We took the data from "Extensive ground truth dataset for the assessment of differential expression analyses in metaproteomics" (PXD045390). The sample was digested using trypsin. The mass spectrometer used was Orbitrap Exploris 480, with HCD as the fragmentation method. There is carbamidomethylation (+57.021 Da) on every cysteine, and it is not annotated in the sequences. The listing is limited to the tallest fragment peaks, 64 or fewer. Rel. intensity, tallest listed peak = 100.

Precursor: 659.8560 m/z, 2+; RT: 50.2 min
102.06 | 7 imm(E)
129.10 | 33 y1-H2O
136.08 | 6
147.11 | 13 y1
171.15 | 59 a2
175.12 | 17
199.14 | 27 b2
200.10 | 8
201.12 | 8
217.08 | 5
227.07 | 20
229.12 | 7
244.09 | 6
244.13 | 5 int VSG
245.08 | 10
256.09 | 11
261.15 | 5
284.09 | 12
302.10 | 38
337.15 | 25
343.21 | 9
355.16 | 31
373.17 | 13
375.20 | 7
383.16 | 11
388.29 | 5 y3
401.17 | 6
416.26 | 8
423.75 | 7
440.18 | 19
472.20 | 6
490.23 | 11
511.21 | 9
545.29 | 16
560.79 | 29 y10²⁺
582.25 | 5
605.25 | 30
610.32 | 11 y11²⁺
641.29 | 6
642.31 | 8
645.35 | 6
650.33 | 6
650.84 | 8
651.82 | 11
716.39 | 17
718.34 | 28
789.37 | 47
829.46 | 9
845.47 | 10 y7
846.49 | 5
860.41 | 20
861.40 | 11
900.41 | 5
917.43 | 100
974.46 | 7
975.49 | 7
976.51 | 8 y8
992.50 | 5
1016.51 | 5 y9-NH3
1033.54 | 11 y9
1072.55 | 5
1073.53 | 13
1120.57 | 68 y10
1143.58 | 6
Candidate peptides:
1. VVSGMENVDKIK, 99%
PTMs: none | Precursor error: +0.9 ppm | Cleavages seen: 7 of 11 | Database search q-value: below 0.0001 | Observed mass: 1317.697 Da
Likely interfering peptide: EDGVGAAIDDNNK/2 at m/z 659.30, with 245.08 b2, 261.15 y2, 302.10 b3, 401.17 b4, 490.23 y4, 605.25 y5, 718.34 y6, 789.37 y7, 860.41 y8, 917.43 y9, 1073.53 y11